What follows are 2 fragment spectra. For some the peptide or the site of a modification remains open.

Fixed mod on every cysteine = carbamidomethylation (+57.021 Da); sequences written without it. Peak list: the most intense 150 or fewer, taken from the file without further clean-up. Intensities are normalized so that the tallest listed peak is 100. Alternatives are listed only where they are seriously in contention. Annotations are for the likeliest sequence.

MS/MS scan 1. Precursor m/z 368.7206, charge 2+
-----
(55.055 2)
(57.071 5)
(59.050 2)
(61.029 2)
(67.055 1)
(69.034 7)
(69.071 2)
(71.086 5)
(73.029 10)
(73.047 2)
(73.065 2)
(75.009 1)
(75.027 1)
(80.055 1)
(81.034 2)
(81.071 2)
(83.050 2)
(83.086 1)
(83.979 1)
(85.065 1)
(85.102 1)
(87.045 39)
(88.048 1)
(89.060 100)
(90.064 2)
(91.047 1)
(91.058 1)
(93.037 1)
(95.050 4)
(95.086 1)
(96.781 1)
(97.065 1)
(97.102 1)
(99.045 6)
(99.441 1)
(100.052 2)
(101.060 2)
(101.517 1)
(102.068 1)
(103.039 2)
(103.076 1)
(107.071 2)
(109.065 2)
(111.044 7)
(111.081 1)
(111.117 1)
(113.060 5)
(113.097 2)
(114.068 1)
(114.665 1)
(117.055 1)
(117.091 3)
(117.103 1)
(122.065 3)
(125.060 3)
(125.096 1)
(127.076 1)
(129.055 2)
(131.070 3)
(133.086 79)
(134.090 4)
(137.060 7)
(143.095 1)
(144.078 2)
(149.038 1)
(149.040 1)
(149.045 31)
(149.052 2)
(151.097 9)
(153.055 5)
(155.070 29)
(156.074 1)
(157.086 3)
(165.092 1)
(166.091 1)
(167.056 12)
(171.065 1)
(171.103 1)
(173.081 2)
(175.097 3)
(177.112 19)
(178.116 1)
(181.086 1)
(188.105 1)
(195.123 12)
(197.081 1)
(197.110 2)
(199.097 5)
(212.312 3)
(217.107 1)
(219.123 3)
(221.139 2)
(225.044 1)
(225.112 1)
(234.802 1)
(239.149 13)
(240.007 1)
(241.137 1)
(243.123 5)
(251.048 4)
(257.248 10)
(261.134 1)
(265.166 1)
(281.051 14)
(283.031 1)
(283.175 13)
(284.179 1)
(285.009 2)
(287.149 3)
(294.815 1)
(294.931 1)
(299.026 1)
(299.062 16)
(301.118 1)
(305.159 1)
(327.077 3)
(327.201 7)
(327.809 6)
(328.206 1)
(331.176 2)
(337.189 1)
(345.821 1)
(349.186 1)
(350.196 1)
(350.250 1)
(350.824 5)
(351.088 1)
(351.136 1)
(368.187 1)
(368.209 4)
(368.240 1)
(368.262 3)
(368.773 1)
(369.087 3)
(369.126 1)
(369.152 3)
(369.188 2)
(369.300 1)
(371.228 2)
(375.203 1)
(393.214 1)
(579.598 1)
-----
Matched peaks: none
Putative IDs: no reliable match

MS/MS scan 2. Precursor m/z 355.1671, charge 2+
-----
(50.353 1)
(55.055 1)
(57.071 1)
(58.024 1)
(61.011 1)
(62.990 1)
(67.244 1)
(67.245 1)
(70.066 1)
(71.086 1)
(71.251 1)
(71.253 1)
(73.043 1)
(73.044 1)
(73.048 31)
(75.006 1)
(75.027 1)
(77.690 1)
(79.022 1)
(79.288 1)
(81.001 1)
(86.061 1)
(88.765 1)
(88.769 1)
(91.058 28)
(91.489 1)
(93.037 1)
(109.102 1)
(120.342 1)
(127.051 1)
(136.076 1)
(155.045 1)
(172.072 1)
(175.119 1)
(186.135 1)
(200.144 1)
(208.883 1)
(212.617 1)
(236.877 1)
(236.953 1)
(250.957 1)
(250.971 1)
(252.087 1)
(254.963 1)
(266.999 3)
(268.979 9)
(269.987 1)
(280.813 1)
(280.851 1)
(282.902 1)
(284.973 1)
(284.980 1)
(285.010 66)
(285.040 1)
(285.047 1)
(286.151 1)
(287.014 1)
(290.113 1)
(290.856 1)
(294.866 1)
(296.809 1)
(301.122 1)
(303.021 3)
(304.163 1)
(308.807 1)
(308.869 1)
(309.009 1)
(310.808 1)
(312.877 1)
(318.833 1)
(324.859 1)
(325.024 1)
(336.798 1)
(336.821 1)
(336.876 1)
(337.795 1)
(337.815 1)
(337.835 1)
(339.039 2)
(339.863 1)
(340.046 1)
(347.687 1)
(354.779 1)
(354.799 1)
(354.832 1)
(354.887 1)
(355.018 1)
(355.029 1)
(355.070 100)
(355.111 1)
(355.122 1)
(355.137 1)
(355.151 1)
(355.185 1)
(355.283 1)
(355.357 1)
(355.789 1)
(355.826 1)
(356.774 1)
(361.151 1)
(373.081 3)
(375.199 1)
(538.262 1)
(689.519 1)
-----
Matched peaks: none
Putative IDs: no confident match

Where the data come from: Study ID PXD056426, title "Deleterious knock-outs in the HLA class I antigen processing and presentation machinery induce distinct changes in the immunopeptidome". Material from Homo sapiens was analysed. Sample conditions: strain: HAP1; material: cultured cells; extract: HLA class I immunopeptides (W6/32 immunoprecipitation). Enzymatic digestion was performed using trypsin. The mass spectrometer used was Q Exactive HF, with HCD as the fragmentation method.